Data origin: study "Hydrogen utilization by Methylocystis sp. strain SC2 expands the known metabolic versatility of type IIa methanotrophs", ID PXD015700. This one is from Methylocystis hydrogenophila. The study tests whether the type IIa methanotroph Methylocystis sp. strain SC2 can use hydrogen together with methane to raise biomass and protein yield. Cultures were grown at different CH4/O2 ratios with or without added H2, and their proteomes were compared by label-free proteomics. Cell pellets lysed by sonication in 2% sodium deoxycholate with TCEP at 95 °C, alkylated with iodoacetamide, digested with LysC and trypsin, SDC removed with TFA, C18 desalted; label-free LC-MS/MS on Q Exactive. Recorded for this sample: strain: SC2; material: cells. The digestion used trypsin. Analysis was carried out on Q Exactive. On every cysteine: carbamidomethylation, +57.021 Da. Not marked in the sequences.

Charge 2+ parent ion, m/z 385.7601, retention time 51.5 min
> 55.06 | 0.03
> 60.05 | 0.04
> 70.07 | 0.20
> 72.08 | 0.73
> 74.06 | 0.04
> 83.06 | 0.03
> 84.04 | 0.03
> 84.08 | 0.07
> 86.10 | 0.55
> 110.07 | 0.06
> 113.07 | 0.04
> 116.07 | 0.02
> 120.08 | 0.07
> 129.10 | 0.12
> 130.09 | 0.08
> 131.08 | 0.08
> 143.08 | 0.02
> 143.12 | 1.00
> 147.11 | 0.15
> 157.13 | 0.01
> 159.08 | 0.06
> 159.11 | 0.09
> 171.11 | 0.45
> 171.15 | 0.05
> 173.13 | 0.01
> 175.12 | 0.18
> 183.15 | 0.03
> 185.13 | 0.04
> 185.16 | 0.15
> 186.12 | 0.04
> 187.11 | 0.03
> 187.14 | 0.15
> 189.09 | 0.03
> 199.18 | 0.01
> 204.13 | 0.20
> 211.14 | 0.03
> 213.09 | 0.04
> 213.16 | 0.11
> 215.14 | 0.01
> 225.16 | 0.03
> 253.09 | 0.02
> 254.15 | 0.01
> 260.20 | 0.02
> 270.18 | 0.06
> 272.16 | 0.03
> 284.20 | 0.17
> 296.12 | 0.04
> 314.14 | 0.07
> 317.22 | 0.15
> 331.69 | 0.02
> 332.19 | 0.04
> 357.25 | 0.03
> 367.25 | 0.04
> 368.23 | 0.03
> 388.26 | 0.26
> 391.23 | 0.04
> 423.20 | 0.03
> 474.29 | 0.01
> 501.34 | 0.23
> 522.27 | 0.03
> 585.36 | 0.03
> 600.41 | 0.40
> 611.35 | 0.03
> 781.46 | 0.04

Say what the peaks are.
y(1) (147.11); y(2) (204.13); y(3) (317.22); y(4) (388.26); y(5) (501.34); y(6) (600.41); b(2) (171.11); b(3) (270.18); y(1)-H2O (129.10); y(1)-NH3 (130.09); y(2)-H2O (186.12); y(2)-NH3 (187.11); a(2) (143.12); internal-IA-CO (157.13); internal-IA (185.13); internal-VI-CO (185.16); internal-VI (213.16); internal-VIA (284.20); imm V (72.08); imm K-NH3 (84.08); imm L/I (86.10)

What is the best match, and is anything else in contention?
AVVIALGK - high, 99%

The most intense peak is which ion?
That peak, m/z 143.12, is a(2): the first 2 residues (AV), charge 1+, minus CO.

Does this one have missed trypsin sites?
It has none.

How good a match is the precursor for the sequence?
The error is -0.7 ppm, given a calculated m/z of 385.7604.

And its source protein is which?
GTPase Der (der, A0ABX6EN24, Methylocystis rosea), residues 309 to 316.